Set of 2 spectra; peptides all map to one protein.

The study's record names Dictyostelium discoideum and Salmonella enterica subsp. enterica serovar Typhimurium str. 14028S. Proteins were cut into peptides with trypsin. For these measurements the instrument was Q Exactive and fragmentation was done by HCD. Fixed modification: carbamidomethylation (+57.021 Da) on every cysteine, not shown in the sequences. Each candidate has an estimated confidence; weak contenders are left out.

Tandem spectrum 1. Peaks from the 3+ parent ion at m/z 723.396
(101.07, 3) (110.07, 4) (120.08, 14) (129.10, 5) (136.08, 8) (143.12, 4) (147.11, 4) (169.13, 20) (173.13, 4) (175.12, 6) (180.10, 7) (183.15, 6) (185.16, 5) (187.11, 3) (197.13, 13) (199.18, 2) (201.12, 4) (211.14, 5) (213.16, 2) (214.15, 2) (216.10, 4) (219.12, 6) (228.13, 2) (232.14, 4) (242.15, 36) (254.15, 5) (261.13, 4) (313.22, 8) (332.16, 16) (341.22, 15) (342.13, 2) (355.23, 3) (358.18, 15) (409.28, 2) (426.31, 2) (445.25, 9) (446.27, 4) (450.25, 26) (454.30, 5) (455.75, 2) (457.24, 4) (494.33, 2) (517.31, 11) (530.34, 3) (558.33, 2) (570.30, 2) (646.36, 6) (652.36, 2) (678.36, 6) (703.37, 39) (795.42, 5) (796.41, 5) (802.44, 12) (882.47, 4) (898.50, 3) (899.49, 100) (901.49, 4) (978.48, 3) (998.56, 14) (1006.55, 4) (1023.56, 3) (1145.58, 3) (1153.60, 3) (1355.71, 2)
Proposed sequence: GALVLNTGSPLM(+15.99)VPVGQ(+0.98)ATLGR
Certainty: high
Peak labels: 175.12 y1+, 232.14 y2+, 446.27 y4+, 517.31 y5+, 703.37 y7+, 802.44 y8+, 899.49 y9+, 450.25 y9++, 998.56 y10+, 1145.58 y11+, 678.36 y13++, 242.15 b3+, 341.22 b4+, 454.30 b5+, 882.47 y9-NH3+, 652.36 b7-NH3+, 796.41 b9-NH3+, 1006.55 b11-NH3+, 1153.60 b12-NH3+, 101.07 a2+, 214.15 a3+, 313.22 a4+, 426.31 a5+, 169.13 VP-CO internal, 183.15 PL-CO internal, 185.16 LV-CO internal, 197.13 VP internal, 211.14 PL internal, 213.16 LV internal, 216.10 NT internal, 228.13 LN internal, 254.15 PVG internal, 261.13 LM(+15.99) internal, 358.18 PLM(+15.99) internal, 457.24 PLM(+15.99)V internal

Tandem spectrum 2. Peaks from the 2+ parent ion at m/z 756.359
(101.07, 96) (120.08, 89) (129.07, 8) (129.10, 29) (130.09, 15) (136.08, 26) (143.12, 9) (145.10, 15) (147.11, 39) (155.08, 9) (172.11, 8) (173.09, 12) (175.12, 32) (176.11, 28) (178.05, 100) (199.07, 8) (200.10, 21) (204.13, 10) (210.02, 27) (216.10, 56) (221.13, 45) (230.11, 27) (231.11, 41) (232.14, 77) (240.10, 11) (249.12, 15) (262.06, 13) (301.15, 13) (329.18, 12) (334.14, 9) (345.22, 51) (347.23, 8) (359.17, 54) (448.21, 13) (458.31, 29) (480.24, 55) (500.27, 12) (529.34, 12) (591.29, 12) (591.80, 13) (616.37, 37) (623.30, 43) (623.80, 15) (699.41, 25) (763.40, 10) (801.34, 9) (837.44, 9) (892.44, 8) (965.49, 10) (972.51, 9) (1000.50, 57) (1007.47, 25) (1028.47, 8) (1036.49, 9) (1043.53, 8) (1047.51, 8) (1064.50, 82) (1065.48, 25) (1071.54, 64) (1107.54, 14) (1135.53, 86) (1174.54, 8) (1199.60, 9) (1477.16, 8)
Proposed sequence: FTQAGS(+27.99)EM(+15.99)SALLGR
Certainty: fairly high
Peak labels: 175.12 y1+, 232.14 y2+, 345.22 y3+, 458.31 y4+, 529.34 y5+, 616.37 y6+, 763.40 y7+, 892.44 y8+, 1007.47 y9+, 1064.50 y10+, 1135.53 y11+, 249.12 b2+, 448.21 b4+, 699.41 y7-CH4SO+, 1000.50 y10-CH4SO+, 1071.54 y11-CH4SO+, 1199.60 y12-CH4SO+, 623.30 y12-H2O++, 623.80 y12-NH3++, 231.11 b2-H2O+, 359.17 b3-H2O+, 221.13 a2+, 129.07 AG internal, 172.11 QA-CO internal, 200.10 QA internal, 230.11 TQ internal, 301.15 TQA internal, 101.07 Q immonium, 120.08 F immonium

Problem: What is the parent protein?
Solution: ATP synthase F(1) complex catalytic subunit beta, mitochondrial (atp5f1b, Q55CS9, Dictyostelium discoideum).

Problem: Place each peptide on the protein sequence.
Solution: GALVLNTGSPLMVPVGQATLGR (172-193), FTQAGSEMSALLGR (361-374).

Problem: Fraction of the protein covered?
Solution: Together they cover 36 out of 651 residues (6%).